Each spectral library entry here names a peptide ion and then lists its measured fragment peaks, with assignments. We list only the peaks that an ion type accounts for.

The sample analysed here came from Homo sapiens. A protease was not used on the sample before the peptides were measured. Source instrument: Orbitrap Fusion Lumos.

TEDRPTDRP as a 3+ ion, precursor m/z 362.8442
985.472;100.0 "y8"
967.461;22.6 "y8-H2O"
856.429;55.1 "y7"
741.402;42.6 "y6"
585.301;28.4 "y5"
488.248;10.5 "y4"
470.237;5.2 "y4-H2O"
293.154;6.5 "y5^2"
272.172;11.9 "y2"
255.146;3.6 "y2-NH3"
231.098;4.3 "b2"
213.087;4.3 "b2-H2O"
203.103;16.5 "a2"
116.071;15.4 "y1"
112.087;5.5 "imm. R-NH3"
102.055;8.1 "imm. E"
Est. probability: 0.99

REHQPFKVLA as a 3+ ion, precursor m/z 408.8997
1022.555;26.9 "b8"
1005.528;8.1 "b8-NH3"
1004.545;23.3 "b8-H2O"
994.561;22.8 "a8"
923.488;18.0 "b7"
906.460;18.2 "b7-NH3"
795.393;26.3 "b6"
767.396;15.3 "a6"
674.426;10.2 "y6"
551.270;67.1 "b4"
523.275;32.5 "a4"
423.211;100.0 "b3"
395.216;47.8 "a3"
337.716;7.6 "y6^2"
286.152;12.8 "b2"
203.140;8.2 "y2"
110.072;8.4 "imm. H"
101.071;16.3 "imm. Q"
Est. probability: 0.99